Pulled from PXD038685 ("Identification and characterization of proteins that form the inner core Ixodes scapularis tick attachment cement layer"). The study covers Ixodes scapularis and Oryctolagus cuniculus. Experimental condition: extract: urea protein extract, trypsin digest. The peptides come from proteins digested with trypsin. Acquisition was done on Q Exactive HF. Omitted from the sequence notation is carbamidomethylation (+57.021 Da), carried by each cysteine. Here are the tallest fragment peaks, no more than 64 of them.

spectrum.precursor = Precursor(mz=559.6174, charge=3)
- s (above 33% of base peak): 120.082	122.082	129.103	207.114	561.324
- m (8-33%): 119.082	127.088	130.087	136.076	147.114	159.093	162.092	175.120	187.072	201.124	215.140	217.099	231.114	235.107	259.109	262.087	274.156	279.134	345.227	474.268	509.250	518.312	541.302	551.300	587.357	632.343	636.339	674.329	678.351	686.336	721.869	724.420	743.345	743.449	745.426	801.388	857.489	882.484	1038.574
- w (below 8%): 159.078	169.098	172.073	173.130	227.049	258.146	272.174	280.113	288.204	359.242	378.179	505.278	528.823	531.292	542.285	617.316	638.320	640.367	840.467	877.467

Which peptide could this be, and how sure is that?
FSSSTEGVHLTNLER
Probability correct: 99%

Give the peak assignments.
120.082 = Imm-F | 207.114 = a2 | 175.120 = y1 | 882.484 = y7 | 632.343 = y5 | 745.426 = y6 | 235.107 = b2 | 721.869 = y13++ | 1038.574 = y9 | 217.099 = b2-H2O | 743.345 = b14-NH3++ | 678.351 = y12++ | 531.292 = y4

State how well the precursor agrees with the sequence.
Calculated m/z: 559.6128; error: +8.2 ppm.

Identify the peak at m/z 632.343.
m/z 632.343, ion y5, the last 5 residues (TNLER), charge 1+.

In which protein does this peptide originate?
Putative basement membrane-specific heparan sulfate proteoglycan core protein-like isoform x6 (A0A4D5S4Z5, Ixodes scapularis), residues 752 to 766.